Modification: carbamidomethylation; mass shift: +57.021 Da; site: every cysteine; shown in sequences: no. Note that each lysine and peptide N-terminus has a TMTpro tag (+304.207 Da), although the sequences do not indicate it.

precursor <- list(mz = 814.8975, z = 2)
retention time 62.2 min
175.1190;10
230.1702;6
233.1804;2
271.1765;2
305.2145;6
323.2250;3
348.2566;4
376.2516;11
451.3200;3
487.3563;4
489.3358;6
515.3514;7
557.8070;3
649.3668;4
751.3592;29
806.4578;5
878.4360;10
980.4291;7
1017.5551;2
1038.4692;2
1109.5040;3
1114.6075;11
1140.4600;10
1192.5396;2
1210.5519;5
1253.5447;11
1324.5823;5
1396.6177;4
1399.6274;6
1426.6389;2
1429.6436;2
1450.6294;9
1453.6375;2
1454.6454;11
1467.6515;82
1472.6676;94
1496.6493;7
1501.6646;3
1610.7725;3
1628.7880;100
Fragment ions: y1 at 175.12, y6 at 751.36, y9 at 980.43, y10 at 1140.46, y11 at 1253.54, b1 at 376.25, b2 at 489.34, b3 at 649.37, b6 at 878.44, b7 at 1038.47, b8 at 1109.50, b9 at 1210.55, y2-NH3 at 271.18, b9-H2O at 1192.54, a1 at 348.26, p at 1628.79, whole tag at 305.21
Leading candidate: ALCGGDCATMLR
Certainty: 0.99
Modified residues: only the fixed ones
Elemental formula: C59[13C]7H114N18[15N]2O21S3
Calculated monoisotopic mass: 1627.7805 Da
Matched intensity: 44%
Backbone bonds with an ion: 8 of 11

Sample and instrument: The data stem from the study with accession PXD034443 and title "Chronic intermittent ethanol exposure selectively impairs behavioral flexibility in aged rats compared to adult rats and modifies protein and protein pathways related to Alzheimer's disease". Organism(s): Rattus norvegicus. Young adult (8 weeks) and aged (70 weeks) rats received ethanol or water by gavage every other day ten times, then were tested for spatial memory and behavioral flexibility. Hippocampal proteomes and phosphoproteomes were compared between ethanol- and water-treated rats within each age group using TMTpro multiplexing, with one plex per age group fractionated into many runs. Protein digestion was performed with trypsin. MS/MS acquired on Q Exactive HF.